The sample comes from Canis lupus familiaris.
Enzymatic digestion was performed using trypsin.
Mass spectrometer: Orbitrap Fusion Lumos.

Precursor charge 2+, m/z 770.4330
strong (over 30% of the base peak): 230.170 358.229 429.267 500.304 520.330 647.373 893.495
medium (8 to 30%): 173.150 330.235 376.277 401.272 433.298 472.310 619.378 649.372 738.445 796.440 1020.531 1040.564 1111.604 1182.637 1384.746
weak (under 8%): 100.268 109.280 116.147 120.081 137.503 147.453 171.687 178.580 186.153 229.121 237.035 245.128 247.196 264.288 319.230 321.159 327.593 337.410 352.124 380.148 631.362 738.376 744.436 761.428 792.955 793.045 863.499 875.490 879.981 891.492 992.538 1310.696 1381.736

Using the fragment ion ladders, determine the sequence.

Precursor: m/z 770.4330; charge: 2+; neutral mass: 1538.851 Da.

From a start of water plus a proton (19.018), the y ions read from the C-terminal end:
y1 376.277: +357.259 = K(+229.16)
y2 433.298: +57.021 = G
y3 520.330: +87.032 = S
y4 649.372: +129.042 = E
y5 796.440: +147.068 = F
y6 893.495: +97.055 = P
y7 1040.564: +147.069 = F
y8 1111.604: +71.040 = A
y9 1182.637: +71.033 = A
The last y ion falls 357.22 short of MH+, which corresponds to Q with the terminal +229.16

From a start of one proton (1.007), the b ions read from the N-terminal end:
b1 358.229: +357.222 = Q with the terminal +229.16
b2 429.267: +71.038 = A
b3 500.304: +71.037 = A
b4 647.373: +147.069 = F
b6 891.492: +244.119 = a gap, perhaps F + P, or L/I + M
b7 1020.531: +129.039 = E
What is left from the last b ion to MH+ less water: 501.32 = a stretch of undetermined residues

matched_peptide = (tmt)-QAAFPFESGK(tmt); calculated_mass = 1538.850 Da.

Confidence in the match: confident
Ion assignments: F immonium at 120.08 | tag ion at 230.17 | int FP at 245.13 | a1 at 330.24 | b1 at 358.23 | y1 at 376.28 | a2 at 401.27 | b2 at 429.27 | y2 at 433.30 | a3 at 472.31 | b3 at 500.30 | y3 at 520.33 | a4 at 619.38 | y4-18 at 631.36 | b4 at 647.37 | y4 at 649.37 | prec-18(2+) at 761.43 | y5 at 796.44 | a6 at 863.50 | y6-18 at 875.49 | b6 at 891.49 | y6 at 893.50 | a7 at 992.54 | b7 at 1020.53 | y7 at 1040.56 | y8 at 1111.60 | y9 at 1182.64